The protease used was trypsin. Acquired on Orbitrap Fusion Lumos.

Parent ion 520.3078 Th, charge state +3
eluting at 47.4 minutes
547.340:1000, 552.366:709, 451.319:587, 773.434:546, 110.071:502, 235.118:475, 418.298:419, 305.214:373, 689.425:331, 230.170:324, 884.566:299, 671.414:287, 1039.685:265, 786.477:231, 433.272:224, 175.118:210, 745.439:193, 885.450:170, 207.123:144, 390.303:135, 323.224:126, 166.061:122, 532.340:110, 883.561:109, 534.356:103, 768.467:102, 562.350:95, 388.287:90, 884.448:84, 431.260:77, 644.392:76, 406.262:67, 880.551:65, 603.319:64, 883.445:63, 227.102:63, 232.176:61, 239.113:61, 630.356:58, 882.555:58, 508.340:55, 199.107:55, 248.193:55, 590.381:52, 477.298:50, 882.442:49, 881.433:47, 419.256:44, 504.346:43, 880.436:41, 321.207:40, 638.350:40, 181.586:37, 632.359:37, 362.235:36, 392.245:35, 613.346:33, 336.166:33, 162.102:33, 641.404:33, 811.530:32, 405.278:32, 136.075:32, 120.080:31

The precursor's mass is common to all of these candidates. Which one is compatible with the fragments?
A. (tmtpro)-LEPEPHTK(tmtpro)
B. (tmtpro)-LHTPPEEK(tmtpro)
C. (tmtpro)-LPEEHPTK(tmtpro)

A: (tmtpro)-LEPEPHTK(tmtpro).

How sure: very high, 99%
Assigned peaks:
110.071	imm H
199.107	internal EP-CO
207.123	internal PH-CO
227.102	internal EP
235.118	internal PH
239.113	internal HT
305.214	whole tag
336.166	internal PHT
390.303	a1
418.298	b1
451.319	y1
534.356	y2-H2O
547.340	b2
552.366	y2
644.392	b3
671.414	y3-H2O
689.425	y3
745.439	a4
768.467	y4-H2O
773.434	b4
786.477	y4